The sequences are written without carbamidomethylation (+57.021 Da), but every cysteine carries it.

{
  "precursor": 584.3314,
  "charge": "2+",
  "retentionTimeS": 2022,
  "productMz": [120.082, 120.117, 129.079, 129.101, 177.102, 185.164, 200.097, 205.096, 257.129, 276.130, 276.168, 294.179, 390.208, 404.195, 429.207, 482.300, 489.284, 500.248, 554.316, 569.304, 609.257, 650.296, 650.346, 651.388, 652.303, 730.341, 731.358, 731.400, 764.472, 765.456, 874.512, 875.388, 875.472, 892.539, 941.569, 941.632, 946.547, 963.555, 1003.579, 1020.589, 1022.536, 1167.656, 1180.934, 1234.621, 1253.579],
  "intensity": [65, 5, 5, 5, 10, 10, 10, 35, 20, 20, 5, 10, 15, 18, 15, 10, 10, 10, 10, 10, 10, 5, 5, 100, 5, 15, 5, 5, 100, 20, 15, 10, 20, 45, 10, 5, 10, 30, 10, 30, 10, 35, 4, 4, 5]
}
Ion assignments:
| m/z | ion |
|---|---|
| 294.179 | y2 +FK |
| 651.388 | y5 +PFL |
| 764.472 | y6 +L |
| 892.539 | y7 +Q |
| 963.555 | y8 +A |
| 1020.589 | y9 +G |
| 205.096 | b2 +FG |
| 276.130 | b3 +A |
| 404.195 | b4 +Q |
| 129.101 | y1-H2O |
| 276.168 | y2-H2O |
| 946.547 | y8-NH3 |
| 1003.579 | y9-NH3 |
| 500.248 | b5-NH3 |
| 177.102 | a2 |
| 1167.656 | prec |
| 120.082 | Imm-F |
Best hit: FGAQLPFLFK (very high)
Modified residues: none; Molecular formula: C60H86N12O12; Theoretical neutral mass: 1166.6488 Da; Error: -0.5 ppm; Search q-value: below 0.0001; Observed mass: 1166.648 Da; Order taken from the database: P6-L8, F9-K10

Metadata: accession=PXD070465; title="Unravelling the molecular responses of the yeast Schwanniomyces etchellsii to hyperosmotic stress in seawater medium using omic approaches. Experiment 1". Experimental condition: organism: Schwanniomyces etchellsii; strain: CECT 11406; material: yeast cells. Protease: trypsin. MS/MS acquired on TripleTOF 6600+.